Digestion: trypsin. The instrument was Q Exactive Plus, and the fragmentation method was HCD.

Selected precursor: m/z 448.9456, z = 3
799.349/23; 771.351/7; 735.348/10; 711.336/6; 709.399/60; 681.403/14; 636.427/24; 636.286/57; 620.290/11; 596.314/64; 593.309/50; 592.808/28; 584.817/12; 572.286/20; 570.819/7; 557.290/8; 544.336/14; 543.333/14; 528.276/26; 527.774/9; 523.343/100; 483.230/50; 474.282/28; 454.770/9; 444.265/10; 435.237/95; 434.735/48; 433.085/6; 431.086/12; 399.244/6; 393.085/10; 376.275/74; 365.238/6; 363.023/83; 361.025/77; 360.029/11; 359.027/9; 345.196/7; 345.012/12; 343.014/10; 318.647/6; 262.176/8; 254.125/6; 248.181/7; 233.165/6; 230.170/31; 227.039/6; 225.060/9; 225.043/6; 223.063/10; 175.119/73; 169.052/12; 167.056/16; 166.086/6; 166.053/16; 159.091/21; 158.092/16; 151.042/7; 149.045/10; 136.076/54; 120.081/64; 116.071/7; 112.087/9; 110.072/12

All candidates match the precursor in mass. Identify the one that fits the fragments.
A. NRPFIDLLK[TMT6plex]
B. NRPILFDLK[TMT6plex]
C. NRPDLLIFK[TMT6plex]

C, i.e. NRPDLLIFK[TMT6plex].

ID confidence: high
Peaks accounted for:
ion	m/z
imm(R-NH3)	112.087
imm(F)	120.081
cleaved tag	230.170
b2-NH3	254.125
y2^2	262.176
y1	376.275
b4	483.230
y2	523.343
b5	596.314
y3	636.427
a6	681.403
b6	709.399